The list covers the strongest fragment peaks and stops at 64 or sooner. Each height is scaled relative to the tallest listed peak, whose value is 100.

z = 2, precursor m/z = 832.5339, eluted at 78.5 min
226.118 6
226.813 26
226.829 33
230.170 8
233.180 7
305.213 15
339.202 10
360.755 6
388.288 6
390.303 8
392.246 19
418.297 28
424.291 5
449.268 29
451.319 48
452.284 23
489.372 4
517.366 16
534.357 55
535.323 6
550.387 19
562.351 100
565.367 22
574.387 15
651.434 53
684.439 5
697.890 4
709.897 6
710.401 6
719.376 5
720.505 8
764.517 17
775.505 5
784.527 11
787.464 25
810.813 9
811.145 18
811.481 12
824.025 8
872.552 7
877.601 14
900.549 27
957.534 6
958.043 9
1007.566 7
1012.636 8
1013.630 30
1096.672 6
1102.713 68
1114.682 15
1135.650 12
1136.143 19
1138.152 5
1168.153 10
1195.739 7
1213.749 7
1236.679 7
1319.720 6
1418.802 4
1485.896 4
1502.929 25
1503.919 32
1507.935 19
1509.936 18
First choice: [TMTpro]-SGLPQLITVK[TMTpro]
Match confidence: 0.99
Calculated mass: 1663.0529 Da
Error: +0.2 ppm
Matched intensity: 56%
Bonds covered: 8 of 9
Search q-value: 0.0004
Protein match: Penicillin-binding protein 1A (mrcA, Q6MRC8)
Position in protein: 36-45
Precursor neutral mass: 1663.053 Da
Residues the ladder does not order: P4-Q5
Marked peaks: internal PQ 226.118; whole tag 305.213; internal LPQ 339.202; b1 392.246; b2 449.268; y1 451.319; internal LPQL 452.284; a3 534.357; y2 550.387; b3 562.351; y3 651.434; y4 764.517; b5 787.464; p-NH3++ 824.025; a6 872.552; y5 877.601; b6 900.549; b7 1013.630; b8-H2O 1096.672; y7 1102.713; b8 1114.682; b9-H2O 1195.739; b9 1213.749
Likely co-fragmented peptide: [TMTpro]-LVGPLIDVM[Oxidation]GSAGEDLK[TMTpro]R/3 at m/z 832.14, with b2 517.366; b3 574.387; y3 720.505; b5 784.527; b7 1012.636; y9 1236.679

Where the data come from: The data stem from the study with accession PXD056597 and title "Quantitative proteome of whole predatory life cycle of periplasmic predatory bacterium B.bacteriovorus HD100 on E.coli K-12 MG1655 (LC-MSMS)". The sample was sourced from Bdellovibrio bacteriovorus HD100. Experimental condition: strain: HD100 and K-12 MG1655; material: cell pellet; genotype: wild type; medium: Ca/HEPES buffer. Proteolysis: trypsin. These spectra were measured on Orbitrap Fusion Lumos.